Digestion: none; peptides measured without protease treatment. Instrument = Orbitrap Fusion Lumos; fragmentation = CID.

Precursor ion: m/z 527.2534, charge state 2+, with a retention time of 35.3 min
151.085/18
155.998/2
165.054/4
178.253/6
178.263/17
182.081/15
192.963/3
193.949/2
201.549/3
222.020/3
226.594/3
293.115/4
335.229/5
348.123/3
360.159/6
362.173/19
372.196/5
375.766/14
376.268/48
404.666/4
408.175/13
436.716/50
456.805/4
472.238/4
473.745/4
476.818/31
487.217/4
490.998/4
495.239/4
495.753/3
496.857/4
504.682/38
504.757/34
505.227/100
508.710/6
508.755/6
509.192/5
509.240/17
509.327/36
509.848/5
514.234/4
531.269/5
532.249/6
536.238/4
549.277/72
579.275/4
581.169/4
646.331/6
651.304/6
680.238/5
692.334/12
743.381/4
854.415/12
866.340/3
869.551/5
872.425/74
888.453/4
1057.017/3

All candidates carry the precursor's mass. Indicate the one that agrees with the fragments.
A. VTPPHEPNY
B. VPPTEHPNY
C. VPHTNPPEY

Option: C; peptide: VPHTNPPEY. How many b and y ions match? 3 for A, 3 for B and 9 for C.

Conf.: 0.99
Annotation: 505.227 y4, 872.425 b8, 549.277 b5, 436.716 b8++, 182.081 y1, 408.175 y3, 854.415 b8-H2O, 646.331 b6, 532.249 b5-NH3, 531.269 b5-H2O, 372.196 b7++, 743.381 b7, 293.115 y2-H2O, 487.217 y4-H2O